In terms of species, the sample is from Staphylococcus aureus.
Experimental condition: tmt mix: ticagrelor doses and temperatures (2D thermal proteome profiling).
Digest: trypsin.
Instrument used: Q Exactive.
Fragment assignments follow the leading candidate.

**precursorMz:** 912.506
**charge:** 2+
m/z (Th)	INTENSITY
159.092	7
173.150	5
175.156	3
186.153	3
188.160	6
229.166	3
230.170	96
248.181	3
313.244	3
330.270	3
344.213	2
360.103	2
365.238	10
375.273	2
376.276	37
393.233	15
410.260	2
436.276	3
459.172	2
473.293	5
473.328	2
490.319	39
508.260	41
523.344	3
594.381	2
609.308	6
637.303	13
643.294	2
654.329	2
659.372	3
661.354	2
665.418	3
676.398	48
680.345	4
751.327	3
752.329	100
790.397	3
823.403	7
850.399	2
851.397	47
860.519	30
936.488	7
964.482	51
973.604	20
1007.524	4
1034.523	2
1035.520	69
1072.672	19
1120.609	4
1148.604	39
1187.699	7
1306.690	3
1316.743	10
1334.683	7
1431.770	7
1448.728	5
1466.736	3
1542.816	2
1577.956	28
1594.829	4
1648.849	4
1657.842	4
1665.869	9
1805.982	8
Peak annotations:
b4: 752.329
tag ion: 230.170
b7: 1035.520
b6: 964.482
y3: 676.398
b5: 851.397
b2: 508.260
y2: 490.319
b8: 1148.604
y1: 376.276
y5: 860.519
y6: 973.604
y7: 1072.672
b1: 393.233
b3: 637.303
a1: 365.238
y9: 1316.743
immonium W: 159.092
y8: 1187.699
y10: 1431.770
a5: 823.403
a6: 936.488
b9: 1334.683
a3: 609.308
y2-NH3: 473.293
b10: 1448.728
a8: 1120.609
a7: 1007.524
a9: 1306.690
y3-NH3: 659.372
DED internal: 360.103
DEDV internal: 459.172
Proposed sequence: [TMT6plex]-YDEDVLALWNK[TMT6plex]
Est. probability: 0.90
Modified residues: a TMT 6/10/11-plex tag on the N-terminus and a TMT 6/10/11-plex tag on K11 | Molecular formula: C79[13C]8H132N16[15N]2O24 | Cleavages seen: 10 of 10 | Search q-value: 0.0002